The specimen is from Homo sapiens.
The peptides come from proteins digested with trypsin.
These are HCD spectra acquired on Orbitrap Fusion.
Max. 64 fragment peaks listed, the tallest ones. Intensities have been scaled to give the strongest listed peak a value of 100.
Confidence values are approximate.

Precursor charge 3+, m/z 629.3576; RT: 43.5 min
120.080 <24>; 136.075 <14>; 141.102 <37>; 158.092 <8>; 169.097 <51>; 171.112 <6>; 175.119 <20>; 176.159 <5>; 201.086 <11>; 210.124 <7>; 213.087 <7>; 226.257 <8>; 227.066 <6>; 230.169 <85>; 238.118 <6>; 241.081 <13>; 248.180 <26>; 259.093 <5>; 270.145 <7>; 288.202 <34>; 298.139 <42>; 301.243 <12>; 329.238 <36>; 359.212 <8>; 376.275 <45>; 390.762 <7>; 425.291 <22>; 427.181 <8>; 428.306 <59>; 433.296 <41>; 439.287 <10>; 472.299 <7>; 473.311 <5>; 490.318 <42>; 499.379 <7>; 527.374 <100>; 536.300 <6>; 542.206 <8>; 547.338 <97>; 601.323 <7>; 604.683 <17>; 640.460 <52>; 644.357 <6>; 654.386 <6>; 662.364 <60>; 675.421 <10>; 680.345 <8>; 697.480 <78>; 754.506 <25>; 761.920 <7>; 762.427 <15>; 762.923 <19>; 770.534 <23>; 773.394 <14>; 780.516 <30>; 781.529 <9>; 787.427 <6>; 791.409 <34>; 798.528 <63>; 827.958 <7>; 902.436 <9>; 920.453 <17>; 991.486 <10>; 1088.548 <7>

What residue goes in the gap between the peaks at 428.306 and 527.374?
They sit 99.068 apart, and that matches valine (V) (residue mass 99.068).

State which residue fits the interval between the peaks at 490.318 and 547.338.
The separation is 57.020, consistent with glycine (G) at residue mass 57.021.

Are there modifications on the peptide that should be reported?
The answer is yes: a TMT 6/10/11-plex tag on the N-terminus and a TMT 6/10/11-plex tag on K15.

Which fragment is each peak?
internal-PA-28 (141.102) | internal-PA (169.097) | internal-LG (171.112) | internal-AE (201.086) | intact tag (230.169) | internal-EE-18 (241.081) | internal-EE (259.093) | internal-TPA (270.145) | internal-PAE (298.139) | a1 (301.243) | b1 (329.238) | y1 (376.275) | internal-PAEE (427.181) | b2 (428.306) | y2 (433.296) | y3 (490.318) | a3 (499.379) | b3 (527.374) | internal-PAEED (542.206) | y4 (547.338) | b4 (640.460) | y5-18 (644.357) | y5 (662.364) | y12^2+ (680.345) | b5 (697.480) | a6 (770.534) | y6-18 (773.394) | b6-18 (780.516) | y6 (791.409) | b6 (798.528) | y7-18 (902.436) | y7 (920.453) | y8 (991.486) | y9 (1088.548)

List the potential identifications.
[TMT6plex]-VVVLGTPAEEDGGGK[TMT6plex] (0.99)

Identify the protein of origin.
Xaa-Arg dipeptidase (PM20D2, Q8IYS1), residues 156 to 170.

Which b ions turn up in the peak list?
b1, b2, b3, b4, b5 and b6.

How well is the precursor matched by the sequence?
-2.8 ppm, based on a calculated m/z of 629.3594.

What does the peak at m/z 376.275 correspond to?
m/z 376.275, ion y1, the last residue (K), charge 1+.